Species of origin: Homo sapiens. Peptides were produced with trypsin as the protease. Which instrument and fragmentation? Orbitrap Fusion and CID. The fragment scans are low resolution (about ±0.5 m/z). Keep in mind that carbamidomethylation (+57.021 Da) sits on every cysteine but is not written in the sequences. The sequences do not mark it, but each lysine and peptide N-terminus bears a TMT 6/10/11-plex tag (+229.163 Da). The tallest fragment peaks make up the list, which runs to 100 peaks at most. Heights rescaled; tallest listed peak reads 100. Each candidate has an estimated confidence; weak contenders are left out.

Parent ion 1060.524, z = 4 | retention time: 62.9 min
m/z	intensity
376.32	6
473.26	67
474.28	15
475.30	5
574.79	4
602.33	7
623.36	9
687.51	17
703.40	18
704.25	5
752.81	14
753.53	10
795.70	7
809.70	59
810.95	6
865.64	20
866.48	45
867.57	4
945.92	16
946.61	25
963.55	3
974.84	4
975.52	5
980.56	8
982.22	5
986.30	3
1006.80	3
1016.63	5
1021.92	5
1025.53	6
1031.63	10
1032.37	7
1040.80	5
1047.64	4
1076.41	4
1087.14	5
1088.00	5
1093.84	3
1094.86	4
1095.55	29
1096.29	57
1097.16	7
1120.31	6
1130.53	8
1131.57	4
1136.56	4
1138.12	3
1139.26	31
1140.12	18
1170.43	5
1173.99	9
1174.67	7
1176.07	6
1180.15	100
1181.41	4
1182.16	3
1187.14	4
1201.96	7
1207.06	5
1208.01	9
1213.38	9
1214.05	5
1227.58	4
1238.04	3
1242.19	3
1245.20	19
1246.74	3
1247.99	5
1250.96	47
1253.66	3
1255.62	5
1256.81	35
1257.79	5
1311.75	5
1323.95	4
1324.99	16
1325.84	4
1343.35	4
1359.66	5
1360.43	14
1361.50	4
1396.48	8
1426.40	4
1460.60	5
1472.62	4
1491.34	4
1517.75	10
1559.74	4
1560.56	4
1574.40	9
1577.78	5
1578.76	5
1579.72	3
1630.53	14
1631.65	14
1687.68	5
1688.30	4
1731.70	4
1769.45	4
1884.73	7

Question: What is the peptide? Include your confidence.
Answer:
1) LSSFSHEEVQMILCGNQSPSWAAEDIINYTEPK | 0.99

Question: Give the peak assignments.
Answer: y2 = 473.26, b12 2+ = 809.70, y5 = 866.48, b18 2+ = 1139.26, b17 2+ = 1095.55, y4 = 703.40, b10 2+ = 687.51, b14 2+ = 945.92, y2 13C = 474.28, b27 2+ = 1630.53, b11 2+ = 752.81, b16 2+ = 1031.63, b9 2+ = 623.36, y6 = 980.56, y3 = 602.33, y1 = 376.32, y16 2+ = 1025.53, y21 2+ = 1311.75, y4 13C = 704.25, b9-H2O = 1227.58, y5 13C = 867.57

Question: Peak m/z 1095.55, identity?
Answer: The signal at m/z 1095.55 corresponds to b17 2+, namely the first 17 residues (LSSFSHEEVQMILCGNQ), charge 2+.

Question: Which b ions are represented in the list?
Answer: b9, b10, b11, b12, b14, b16, b17, b18 and b27.